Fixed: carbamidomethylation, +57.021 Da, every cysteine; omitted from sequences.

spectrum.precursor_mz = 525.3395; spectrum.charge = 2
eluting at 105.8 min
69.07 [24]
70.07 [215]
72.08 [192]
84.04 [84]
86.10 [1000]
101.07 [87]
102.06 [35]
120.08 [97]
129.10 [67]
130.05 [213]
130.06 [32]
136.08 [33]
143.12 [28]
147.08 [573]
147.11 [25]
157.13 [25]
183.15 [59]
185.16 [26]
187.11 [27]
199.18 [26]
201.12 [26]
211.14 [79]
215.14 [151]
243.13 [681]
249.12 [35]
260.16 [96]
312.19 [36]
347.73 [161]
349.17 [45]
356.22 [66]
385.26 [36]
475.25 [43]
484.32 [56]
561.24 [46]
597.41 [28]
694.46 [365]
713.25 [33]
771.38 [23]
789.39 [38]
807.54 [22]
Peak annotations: 385.26 is y3 +LPR | 484.32 is y4 +V | 597.41 is y5 +L | 694.46 is y6 +P | 347.73 is y6^2 | 807.54 is y7 +I | 243.13 is b2 +IE | 356.22 is b3 +I | 215.14 is a2 | 183.15 is internal IP-28 | 211.14 is internal IP | 70.07 is imm P | 72.08 is imm V | 84.04 is imm E-18 | 86.10 is imm L/I | 102.06 is imm E
Potential peptides: {"IEIPLVLPR": "99%"}
PTMs: none | Chemical formula: C50H88N12O12 | Source protein: Mitochondrial K+-H+ exchange-related-domain-containing protein (CNAG_03512, J9VYC7) | Location: 141-149 | Species: Cryptococcus neoformans | Observed mass: 1048.664 Da | Residues the ladder does not order: I1-E2, L7-R9

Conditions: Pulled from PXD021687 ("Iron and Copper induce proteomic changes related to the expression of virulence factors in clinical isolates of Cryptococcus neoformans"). The sample comes from Cryptococcus neoformans VNI. Sample details: strain: clinical isolate 2807 (VNI); material: cytoplasmic protein extract of yeast cells; medium: minimal medium. Proteins were digested with trypsin. The instrument was Q Exactive HF.